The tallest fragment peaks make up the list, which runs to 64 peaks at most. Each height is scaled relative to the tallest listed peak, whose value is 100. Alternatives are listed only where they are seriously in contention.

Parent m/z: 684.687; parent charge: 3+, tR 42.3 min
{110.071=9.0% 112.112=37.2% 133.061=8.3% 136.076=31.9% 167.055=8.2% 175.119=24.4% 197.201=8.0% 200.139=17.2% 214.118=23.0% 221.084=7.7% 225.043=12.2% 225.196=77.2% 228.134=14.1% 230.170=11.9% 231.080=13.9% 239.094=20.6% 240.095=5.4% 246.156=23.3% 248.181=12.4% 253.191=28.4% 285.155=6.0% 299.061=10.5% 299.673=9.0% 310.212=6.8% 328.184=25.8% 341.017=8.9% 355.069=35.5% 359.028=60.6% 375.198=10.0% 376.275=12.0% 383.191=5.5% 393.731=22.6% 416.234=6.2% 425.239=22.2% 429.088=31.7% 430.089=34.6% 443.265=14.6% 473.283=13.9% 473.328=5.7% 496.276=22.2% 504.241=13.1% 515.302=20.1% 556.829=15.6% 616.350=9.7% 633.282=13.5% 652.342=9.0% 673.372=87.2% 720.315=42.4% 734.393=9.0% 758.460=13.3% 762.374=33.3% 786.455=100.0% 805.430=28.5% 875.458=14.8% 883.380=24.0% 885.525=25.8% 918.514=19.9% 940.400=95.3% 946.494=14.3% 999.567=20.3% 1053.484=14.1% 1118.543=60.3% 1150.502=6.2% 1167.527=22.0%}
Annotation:
m/z 175.12: y1+
m/z 246.16: y2+
m/z 375.20: y3+
m/z 504.24: y4+
m/z 633.28: y5+
m/z 720.32: y6+
m/z 883.38: y7+
m/z 940.40: y8+
m/z 1053.48: y9+
m/z 1167.53: y10+
m/z 416.23: b2+
m/z 515.30: b3+
m/z 616.35: b4+
m/z 673.37: b5+
m/z 786.46: b6+
m/z 885.53: b7+
m/z 999.57: b8+
m/z 1150.50: y10-NH3+
m/z 758.46: a6+
m/z 200.14: internal NL-CO
m/z 214.12: internal VN
m/z 228.13: internal NL
m/z 285.16: internal NLG
m/z 136.08: imm Y
m/z 230.17: whole tag
Ranked matches: {"[TMT6plex]-DAVTGLVNLGYSEEEAR": 0.99}
PTMs: a TMT 6/10/11-plex tag on the N-terminus | Theoretical neutral mass: 2051.0374 Da | Bond coverage: 15 of 16 | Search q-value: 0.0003 | From protein: Holliday junction branch migration complex subunit RuvA (ruvA, A0ABX6NKR4) | Protein positions: 152-168 | Observed mass: 2051.039 Da | Stretches of unproven order: D1-A2

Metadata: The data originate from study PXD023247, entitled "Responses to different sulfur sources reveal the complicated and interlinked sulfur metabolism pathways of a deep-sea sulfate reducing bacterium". Sample: Oceanidesulfovibrio marinus. Recorded for this sample: run type: fraction series; strain: CS1; material: cells. The digesting enzyme was trypsin. Mass spectrometer: Q Exactive Plus. Fragmentation method: HCD.